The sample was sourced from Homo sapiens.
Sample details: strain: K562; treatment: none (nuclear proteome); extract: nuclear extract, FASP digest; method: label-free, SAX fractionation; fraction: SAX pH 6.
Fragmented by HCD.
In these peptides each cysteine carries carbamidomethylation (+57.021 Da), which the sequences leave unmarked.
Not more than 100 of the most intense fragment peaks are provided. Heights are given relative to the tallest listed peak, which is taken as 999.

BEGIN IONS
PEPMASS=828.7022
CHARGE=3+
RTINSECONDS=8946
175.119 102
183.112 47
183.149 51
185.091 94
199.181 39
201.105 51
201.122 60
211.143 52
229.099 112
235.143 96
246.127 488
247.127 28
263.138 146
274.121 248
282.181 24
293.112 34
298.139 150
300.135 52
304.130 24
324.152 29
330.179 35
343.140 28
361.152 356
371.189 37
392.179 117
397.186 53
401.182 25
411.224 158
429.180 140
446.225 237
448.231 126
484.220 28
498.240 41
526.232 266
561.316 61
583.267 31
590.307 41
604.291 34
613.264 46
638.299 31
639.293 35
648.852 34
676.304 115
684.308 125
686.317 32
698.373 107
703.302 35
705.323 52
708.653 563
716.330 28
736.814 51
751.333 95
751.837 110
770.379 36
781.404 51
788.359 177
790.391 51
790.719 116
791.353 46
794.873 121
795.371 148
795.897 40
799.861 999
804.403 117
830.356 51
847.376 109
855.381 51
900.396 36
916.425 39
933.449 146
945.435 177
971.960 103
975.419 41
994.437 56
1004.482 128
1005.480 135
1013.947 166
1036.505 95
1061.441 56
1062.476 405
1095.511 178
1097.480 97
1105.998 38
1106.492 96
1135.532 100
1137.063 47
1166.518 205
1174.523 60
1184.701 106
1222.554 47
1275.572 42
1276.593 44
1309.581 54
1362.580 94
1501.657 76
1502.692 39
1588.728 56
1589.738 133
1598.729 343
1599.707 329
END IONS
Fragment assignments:
175.119: y1
448.231: y3
561.316: y4
698.373: y5
945.435: y7
1275.572: y10
1501.657: y12
751.333: y12++
1598.729: y13
799.861: y13++
1013.947: y17++
1062.476: y18++
708.653: y18+++
1105.998: y19++
274.121: b2
361.152: b3
791.353: y13-NH3++
855.381: y14-H2O++
1097.480: y19-NH3++
343.140: b3-H2O
246.127: a2
298.139: internal-AEP
300.135: internal-PMA
324.152: internal-EPP
397.186: internal-PPMA
429.180: internal-PMAE
526.232: internal-PPMAE
751.837: y12++ isotope
1106.492: y19++ isotope
Ranking:
1. CLSPPMAEPPEGSWSCHLCLR	0.99
PTMs: only the fixed ones
Molecular formula: C105H162N30O32S4
Source protein: Zinc finger protein neuro-d4 (DPF1, Q92782)
Measured neutral mass: 2483.085 Da
Residues the ladder does not order: C1-L2, P5-E8, P10-E11, G12-W14, S15-C16, C19-L20